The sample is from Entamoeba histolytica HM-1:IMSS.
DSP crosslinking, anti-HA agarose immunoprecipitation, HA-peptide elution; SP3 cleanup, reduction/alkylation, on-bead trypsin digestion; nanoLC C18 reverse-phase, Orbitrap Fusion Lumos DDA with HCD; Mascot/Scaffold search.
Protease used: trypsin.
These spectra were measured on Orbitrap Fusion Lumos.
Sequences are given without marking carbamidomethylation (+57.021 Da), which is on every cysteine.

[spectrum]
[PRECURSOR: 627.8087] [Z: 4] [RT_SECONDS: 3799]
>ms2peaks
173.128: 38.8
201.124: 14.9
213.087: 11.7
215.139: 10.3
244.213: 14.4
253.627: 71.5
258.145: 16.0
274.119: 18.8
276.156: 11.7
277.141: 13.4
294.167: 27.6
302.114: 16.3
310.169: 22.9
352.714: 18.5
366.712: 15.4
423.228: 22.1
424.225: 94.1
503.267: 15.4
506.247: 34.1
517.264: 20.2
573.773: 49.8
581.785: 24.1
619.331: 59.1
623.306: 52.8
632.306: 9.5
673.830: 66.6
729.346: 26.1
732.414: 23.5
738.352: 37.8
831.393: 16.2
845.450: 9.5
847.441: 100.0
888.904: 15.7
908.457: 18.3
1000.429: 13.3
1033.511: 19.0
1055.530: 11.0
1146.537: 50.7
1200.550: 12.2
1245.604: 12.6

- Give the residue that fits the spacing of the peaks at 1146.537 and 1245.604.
  Between the peaks lies a gap of 99.067, matching valine (V), for which the residue mass is 99.068.

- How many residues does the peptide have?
  The peptide has 21 residues.

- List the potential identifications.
  * HRPDLLDWETVGEDDRANLEK [99%]

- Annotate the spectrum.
  173.128,internal-TV-CO
201.124,internal-TV
213.087,internal-PD
253.627,b4^2
258.145,y2-H2O
274.119,internal-DW-CO
276.156,y2
277.141,b2-NH3
294.167,b2
302.114,internal-DW
310.169,b5^2
366.712,b6^2
423.228,y7^2
424.225,b7^2
506.247,b4
517.264,b8^2
573.773,y10^2
581.785,b9^2
619.331,b5
623.306,y11^2
632.306,b10^2
673.830,y12^2
729.346,y13-H2O^2
732.414,b6
738.352,y13^2
831.393,y14^2
845.450,y7
847.441,b7
888.904,y15^2
1033.511,b8
1146.537,y10
1245.604,y11

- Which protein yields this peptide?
  Calponin homology domain protein, putative (EHI_199000, C4LWU6), residues 166 to 186 (shared; other genes: 1).

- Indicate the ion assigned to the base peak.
  The peak at m/z 847.441 comes from b7, that is, the first 7 residues (HRPDLLD), charge 1+.

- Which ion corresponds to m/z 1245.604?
  m/z: 1245.604 | Ion: y11 | Description: the last 11 residues (VGEDDRANLEK), charge 1+